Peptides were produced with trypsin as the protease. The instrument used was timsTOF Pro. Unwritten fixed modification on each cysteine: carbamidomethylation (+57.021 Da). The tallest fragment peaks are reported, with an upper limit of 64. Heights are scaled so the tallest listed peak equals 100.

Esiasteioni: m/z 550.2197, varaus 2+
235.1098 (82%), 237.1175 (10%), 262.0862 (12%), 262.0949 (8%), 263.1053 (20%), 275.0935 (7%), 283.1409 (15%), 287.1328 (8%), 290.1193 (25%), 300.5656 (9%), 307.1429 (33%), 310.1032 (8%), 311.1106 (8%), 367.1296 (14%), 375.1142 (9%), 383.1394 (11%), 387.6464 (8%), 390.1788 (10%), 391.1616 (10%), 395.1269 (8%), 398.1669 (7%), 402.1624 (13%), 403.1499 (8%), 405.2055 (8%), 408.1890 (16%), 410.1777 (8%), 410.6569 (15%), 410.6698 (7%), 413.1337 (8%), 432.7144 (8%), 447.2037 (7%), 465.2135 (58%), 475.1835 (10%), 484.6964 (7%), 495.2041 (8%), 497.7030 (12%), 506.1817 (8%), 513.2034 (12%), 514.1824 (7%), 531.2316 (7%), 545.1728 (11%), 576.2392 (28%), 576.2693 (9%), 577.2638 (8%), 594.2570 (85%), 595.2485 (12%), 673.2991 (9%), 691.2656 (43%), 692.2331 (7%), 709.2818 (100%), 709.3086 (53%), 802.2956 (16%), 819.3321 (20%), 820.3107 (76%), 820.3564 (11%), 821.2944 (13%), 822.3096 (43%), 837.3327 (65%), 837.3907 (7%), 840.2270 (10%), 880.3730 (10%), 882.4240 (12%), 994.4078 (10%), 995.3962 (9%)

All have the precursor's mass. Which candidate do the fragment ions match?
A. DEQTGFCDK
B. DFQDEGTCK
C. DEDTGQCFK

Answer: B
Count the b and y ions that match: 0 for A, 9 for B and 0 for C.

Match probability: 0.99
Explained peaks:
y6: 709.2818
y5: 594.2570
a2: 235.1098
y7-NH3: 820.3107
y7: 837.3327
y4: 465.2135
y6-H2O: 691.2656
y2: 307.1429
y5-H2O: 576.2392
y2-NH3: 290.1193
y7-H2O: 819.3321
b2: 263.1053
y3: 408.1890
y7-NH3^2: 410.6569
internal-TC: 262.0862
b3: 391.1616
y3-H2O: 390.1788
b4: 506.1817
y4-H2O: 447.2037